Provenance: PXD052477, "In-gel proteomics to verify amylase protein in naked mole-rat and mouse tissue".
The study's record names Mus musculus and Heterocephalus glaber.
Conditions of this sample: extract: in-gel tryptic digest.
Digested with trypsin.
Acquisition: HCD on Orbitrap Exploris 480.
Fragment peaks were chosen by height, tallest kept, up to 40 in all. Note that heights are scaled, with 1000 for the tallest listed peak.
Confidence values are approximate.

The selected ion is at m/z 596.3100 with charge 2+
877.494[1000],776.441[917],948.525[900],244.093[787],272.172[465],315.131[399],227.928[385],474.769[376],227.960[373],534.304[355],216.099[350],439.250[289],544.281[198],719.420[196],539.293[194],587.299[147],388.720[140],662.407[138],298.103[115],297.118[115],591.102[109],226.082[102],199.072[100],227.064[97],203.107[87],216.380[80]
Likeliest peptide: NEATGGKYVPR
Certainty: 0.99
Matched intensity: 84% | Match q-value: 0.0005 | Measured neutral mass: 1190.605 Da | Specificity: one end was not made by the enzyme
What each peak is:
272.172	y2
534.304	y4
662.407	y5
719.420	y6
776.441	y7
388.720	y7^2+
877.494	y8
439.250	y8^2+
948.525	y9
474.769	y9^2+
539.293	y10^2+
244.093	b2
315.131	b3
226.082	b2-18
227.064	b2-17
297.118	b3-18
298.103	b3-17
216.099	a2
587.299	parent-18^2+